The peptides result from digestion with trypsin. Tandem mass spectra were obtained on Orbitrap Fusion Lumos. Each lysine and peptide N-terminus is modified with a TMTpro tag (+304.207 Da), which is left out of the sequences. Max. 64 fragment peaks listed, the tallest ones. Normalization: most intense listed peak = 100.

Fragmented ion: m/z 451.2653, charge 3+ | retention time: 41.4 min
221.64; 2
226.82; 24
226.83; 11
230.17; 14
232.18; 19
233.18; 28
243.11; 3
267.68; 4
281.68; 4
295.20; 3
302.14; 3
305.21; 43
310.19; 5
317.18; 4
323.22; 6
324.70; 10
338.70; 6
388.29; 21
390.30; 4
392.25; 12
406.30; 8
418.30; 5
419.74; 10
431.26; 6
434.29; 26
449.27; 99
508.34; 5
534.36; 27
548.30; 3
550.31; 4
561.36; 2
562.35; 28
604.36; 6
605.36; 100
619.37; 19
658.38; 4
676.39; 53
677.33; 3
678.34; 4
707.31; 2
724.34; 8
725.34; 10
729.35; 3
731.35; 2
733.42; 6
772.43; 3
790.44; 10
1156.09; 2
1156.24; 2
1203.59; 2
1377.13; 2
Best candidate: SGIGGAD(-h2o)GK, good
Modifications: dehydration on D7 | Calculated monoisotopic mass: 1350.7753 Da | Mass error: -0.9 ppm | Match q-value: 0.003 | Precursor neutral mass: 1350.774 Da | Residues whose order the peaks leave open: G8-K9
Explained peaks:
221.64; 2 "none"
226.82; 24 "none"
226.83; 11 "none"
230.17; 14 "none"
232.18; 19 "none"
233.18; 28 "none"
243.11; 3 "none"
267.68; 4 "none"
281.68; 4 "none"
295.20; 3 "none"
302.14; 3 "none"
305.21; 43 "tag ion"
310.19; 5 "none"
317.18; 4 "none"
323.22; 6 "none"
324.70; 10 "none"
338.70; 6 "y4++"
388.29; 21 "none"
390.30; 4 "none"
392.25; 12 "b1+"
406.30; 8 "none"
418.30; 5 "none"
419.74; 10 "none"
431.26; 6 "b2-H2O+"
434.29; 26 "y1-NH3+"
449.27; 99 "b2+"
508.34; 5 "y2+"
534.36; 27 "a3+"
548.30; 3 "none"
550.31; 4 "none"
561.36; 2 "none"
562.35; 28 "b3+"
604.36; 6 "none"
605.36; 100 "y3+"
619.37; 19 "b4+"
658.38; 4 "b5-H2O+"
676.39; 53 "b5+"
677.33; 3 "none"
678.34; 4 "none"
707.31; 2 "none"
724.34; 8 "none"
725.34; 10 "none"
729.35; 3 "none"
731.35; 2 "none"
733.42; 6 "y5+"
772.43; 3 "y6-H2O+"
790.44; 10 "y6+"
1156.09; 2 "none"
1156.24; 2 "none"
1203.59; 2 "none"
1377.13; 2 "none"